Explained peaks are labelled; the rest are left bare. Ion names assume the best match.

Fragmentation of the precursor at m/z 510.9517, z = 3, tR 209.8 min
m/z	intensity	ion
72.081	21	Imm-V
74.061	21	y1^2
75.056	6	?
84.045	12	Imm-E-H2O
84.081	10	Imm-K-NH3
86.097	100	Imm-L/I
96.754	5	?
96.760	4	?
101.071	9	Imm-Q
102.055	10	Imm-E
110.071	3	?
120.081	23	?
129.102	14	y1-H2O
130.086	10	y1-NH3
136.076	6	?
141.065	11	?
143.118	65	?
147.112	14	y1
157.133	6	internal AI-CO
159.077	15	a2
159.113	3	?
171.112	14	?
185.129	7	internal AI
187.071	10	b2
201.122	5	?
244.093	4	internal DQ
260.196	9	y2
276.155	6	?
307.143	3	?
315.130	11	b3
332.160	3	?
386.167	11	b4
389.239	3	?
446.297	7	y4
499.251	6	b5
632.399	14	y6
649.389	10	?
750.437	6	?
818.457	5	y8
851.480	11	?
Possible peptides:
1. ADQAILTGESVSVLK, near certain, 99%
Mods: none | Theoretical neutral mass: 1529.8301 Da | Explained intensity: 63% | Bond coverage: 9 of 14

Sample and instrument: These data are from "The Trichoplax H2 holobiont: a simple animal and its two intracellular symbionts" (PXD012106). In terms of species, the sample is from Trichoplax sp. H2. Recorded for this sample: material: whole animals. Enzyme used for proteolysis: trypsin. Run on Q Exactive, fragmented with HCD.